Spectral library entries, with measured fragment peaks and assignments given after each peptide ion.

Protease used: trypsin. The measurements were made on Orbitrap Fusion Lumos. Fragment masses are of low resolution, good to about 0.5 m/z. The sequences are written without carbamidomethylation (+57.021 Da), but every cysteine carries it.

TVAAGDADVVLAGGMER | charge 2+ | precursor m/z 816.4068
1. 1289.64,999 y13
2. 1431.74,901 y15
3. 832.50,773 y8
4. 1360.68,656 y14
5. 733.42,646 y7
6. 1046.57,616 y10
7. 1117.59,583 y11
8. 931.53,458 y9
9. 620.37,409 y6
10. 1232.69,340 y12
11. 549.28,301 y5
12. 173.15,235 a2
13. 201.23,194 b2
14. 272.20,184 b3
15. 315.23,136 a4
16. 600.30,116
17. 501.25,104
18. 782.44,100 b9-H2O
19. 700.45,96
20. 683.32,95 b8-H2O
21. 746.51,92
22. 800.44,91 b9
23. 881.52,83 b10-H2O
24. 1030.72,81
25. 810.21,80
26. 430.20,78
27. 1075.60,78
28. 1101.68,76
29. 812.51,75
30. 789.80,74
31. 798.45,72
32. 903.41,72
33. 807.58,71 p-H2O 2+
34. 972.70,71
35. 628.45,70
36. 1271.69,69 y13-H2O
37. 913.48,69 y9-H2O
38. 343.21,69 b4
39. 927.46,68
40. 776.63,65
Confidence: confident

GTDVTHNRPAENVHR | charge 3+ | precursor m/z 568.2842
1. 666.05,999 y11 2+
2. 538.33,958
3. 562.47,691 p-H2O 3+
4. 773.11,612 y13 2+
5. 559.09,485
6. 615.49,465 y10 2+
7. 515.93,444 y13 3+
8. 715.61,332 y12 2+
9. 549.94,317
10. 546.85,292 y9 2+
11. 556.57,258
12. 499.04,231
13. 559.90,222
14. 525.34,213 y4 or b10 2+
15. 532.19,211
16. 477.72,192
17. 506.52,188
18. 536.06,185
19. 550.99,184
20. 528.00,176
21. 481.10,173
22. 541.92,167
23. 489.43,165
24. 543.77,149
25. 471.99,147
26. 522.08,139
27. 474.49,133
28. 494.29,124
29. 822.36,123 y7
30. 508.43,123
31. 529.75,116
32. 444.11,115
33. 549.18,114
34. 482.04,105
35. 454.42,103
36. 503.43,103
37. 518.52,101
38. 765.08,99 b14 2+
39. 540.66,96
40. 496.44,96
Confidence: confident

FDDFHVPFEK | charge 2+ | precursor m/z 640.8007
1. 520.31,999 y4
2. 761.35,727 b6
3. 662.26,457 b5
4. 567.42,425 y9 2+
5. 378.30,407 b3
6. 756.55,368 y6
7. 619.46,340 y5
8. 510.11,329 y8 2+
9. 883.02,288
10. 643.50,288
11. 1133.60,260 y9
12. 634.13,250
13. 581.21,249
14. 709.62,230
15. 1018.57,228 y8
16. 981.59,225
17. 596.48,224
18. 733.52,211
19. 631.51,208
20. 544.46,205
21. 572.49,202
22. 903.47,193 y7
23. 654.64,188
24. 566.41,179
25. 601.52,165
26. 452.13,160
27. 809.56,159
28. 240.15,157
29. 858.36,151 b7
30. 445.34,150
31. 985.73,147
32. 614.26,141
33. 660.03,138
34. 553.34,133
35. 499.31,133
36. 624.40,132
37. 928.67,132
38. 635.57,131
39. 830.02,131
40. 603.40,131
Confidence: confident

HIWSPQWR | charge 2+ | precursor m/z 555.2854
1. 859.45,999 y6
2. 972.53,270 y7
3. 223.15,195 a2
4. 251.17,145 b2
5. 673.40,129 y5
6. 586.36,46 y4
7. 569.38,27 y4-NH3
8. 549.96,25
9. 419.21,24 b3-H2O
10. 841.48,23 y6-H2O
11. 437.26,21 b3
12. 546.91,17
13. 175.14,16 y1
14. 734.01,16
15. 655.44,15
16. 684.11,14
17. 290.22,13
18. 955.55,13
19. 559.31,12
20. 1011.51,12
21. 754.57,12
22. 517.37,11
23. 528.41,11
24. 546.26,11
25. 625.44,11
26. 982.61,10
27. 710.39,10
Confidence: confident

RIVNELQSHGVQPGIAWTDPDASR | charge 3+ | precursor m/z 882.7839
1. 1285.66,999 y12
2. 681.65,714 b12 2+
3. 545.37,581 y5
4. 568.08,568 b10 2+
5. 1018.53,383 y9
6. 617.57,346 b11 2+
7. 1361.79,290 b12
8. 940.59,224 b8
9. 947.52,218 y8
10. 1051.83,203 b19 2+
11. 603.48,201
12. 758.65,196 b14 2+
13. 1077.65,193 b9
14. 877.22,190 p-H2O 3+
15. 1233.69,178 b11
16. 850.65,176 b16 2+
17. 853.61,173 b7
18. 1205.71,172 a11
19. 842.79,163
20. 1569.81,161 y15
21. 1188.62,155 y11
22. 539.57,150 b9 2+
23. 667.57,149
24. 1075.55,144
25. 1031.77,137
26. 1413.76,137 y13
27. 1396.72,134 y13-NH3
28. 1071.71,131
29. 761.39,131 y7
30. 801.27,130
31. 1124.78,123
32. 625.94,120
33. 814.94,119 b15 2+
34. 1333.74,113
35. 333.28,110 y3
36. 525.39,110
37. 1131.56,106 y10
38. 643.56,101 y12 2+
39. 869.54,98
40. 1066.53,98
Confidence: confident